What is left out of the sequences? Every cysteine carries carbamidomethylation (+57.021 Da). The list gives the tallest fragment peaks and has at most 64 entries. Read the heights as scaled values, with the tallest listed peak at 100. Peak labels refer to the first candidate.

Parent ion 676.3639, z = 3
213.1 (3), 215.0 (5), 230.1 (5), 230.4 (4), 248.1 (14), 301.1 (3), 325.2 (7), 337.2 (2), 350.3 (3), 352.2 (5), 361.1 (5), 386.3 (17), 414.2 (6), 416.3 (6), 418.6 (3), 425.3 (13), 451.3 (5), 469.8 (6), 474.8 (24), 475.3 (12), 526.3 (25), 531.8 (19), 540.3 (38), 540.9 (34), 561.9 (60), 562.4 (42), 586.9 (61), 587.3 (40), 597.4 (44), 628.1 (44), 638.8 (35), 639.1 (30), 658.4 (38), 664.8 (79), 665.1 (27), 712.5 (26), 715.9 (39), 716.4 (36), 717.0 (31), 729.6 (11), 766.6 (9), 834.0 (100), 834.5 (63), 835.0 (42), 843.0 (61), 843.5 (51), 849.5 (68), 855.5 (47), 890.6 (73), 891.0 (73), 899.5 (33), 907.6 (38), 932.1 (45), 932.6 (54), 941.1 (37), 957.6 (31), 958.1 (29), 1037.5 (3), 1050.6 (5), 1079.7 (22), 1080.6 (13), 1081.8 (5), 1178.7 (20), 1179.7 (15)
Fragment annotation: 248.1 (y2) | 361.1 (y3) | 597.4 (y5) | 712.5 (y6) | 849.5 (y7) | 425.3 (y7 2+) | 474.8 (y8 2+) | 586.9 (y10 2+) | 729.6 (y12 2+) | 843.0 (y15 2+) | 562.4 (y15 3+) | 957.6 (y17 2+) | 638.8 (y17 3+) | 215.0 (b2) | 414.2 (b4) | 855.5 (b8) | 1079.7 (b10) | 540.3 (b10 2+) | 1178.7 (b11) | 658.4 (b12 2+) | 715.9 (b13 2+) | 834.0 (b15 2+) | 890.6 (b16 2+) | 941.1 (b17 2+) | 230.1 (y2-H2O) | 325.2 (b3-H2O) | 386.3 (a4) | 1080.6 (b10 M+1) | 1179.7 (b11 M+1)
Possible sequences:
  ITQAGVRESHVHDVHITK [high, 99%]
Calculated mass: 2026.0708 Da
Cleavages seen: 13 of 17
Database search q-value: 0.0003
Source protein: Inosine-5'-monophosphate dehydrogenase (guaB, A0A1E7YKA4)
Precursor neutral mass: 2026.070 Da
Order taken from the database: G5-V6, R7-E8, S9-H10, V14-H15

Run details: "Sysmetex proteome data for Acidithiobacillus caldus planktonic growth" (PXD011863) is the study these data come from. The biological material was derived from Acidithiobacillus caldus. Sample conditions: material: planktonic cells. The sample was digested using trypsin. Analysis was carried out on LTQ Orbitrap Elite. Fragment tolerance: 0.5 m/z.